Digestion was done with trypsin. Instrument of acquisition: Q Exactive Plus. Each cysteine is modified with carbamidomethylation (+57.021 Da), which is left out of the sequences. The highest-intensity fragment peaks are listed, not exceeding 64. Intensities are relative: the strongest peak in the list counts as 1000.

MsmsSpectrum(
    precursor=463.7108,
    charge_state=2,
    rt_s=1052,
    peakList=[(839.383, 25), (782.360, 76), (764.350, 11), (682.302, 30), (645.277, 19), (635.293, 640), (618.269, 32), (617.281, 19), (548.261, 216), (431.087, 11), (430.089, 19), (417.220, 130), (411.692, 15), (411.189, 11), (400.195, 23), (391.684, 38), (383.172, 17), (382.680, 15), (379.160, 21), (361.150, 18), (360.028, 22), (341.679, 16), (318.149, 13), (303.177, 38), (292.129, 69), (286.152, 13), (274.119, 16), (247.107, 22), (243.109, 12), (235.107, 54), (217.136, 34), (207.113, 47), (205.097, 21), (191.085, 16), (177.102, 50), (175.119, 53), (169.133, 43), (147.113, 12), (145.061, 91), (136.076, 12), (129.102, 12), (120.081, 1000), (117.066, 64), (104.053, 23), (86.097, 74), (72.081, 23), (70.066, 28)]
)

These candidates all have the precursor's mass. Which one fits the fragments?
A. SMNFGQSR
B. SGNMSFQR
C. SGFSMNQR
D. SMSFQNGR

Answer: C

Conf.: 99%
Fragment annotation: 175.119 y1 | 303.177 y2 | 417.220 y3 | 548.261 y4 | 635.293 y5 | 318.149 y5++ | 782.360 y6 | 391.684 y6++ | 839.383 y7 | 145.061 b2 | 292.129 b3 | 379.160 b4 | 286.152 y2-NH3 | 400.195 y3-NH3 | 617.281 y5-H2O | 618.269 y5-NH3 | 764.350 y6-H2O | 382.680 y6-H2O++ | 383.172 y6-NH3++ | 411.189 y7-H2O++ | 274.119 b3-H2O | 361.150 b4-H2O | 117.066 a2 | 177.102 internal GF-CO | 205.097 internal GF | 207.113 internal FS-CO | 235.107 internal FS | 243.109 internal NQ | 104.053 immonium M | 120.081 immonium F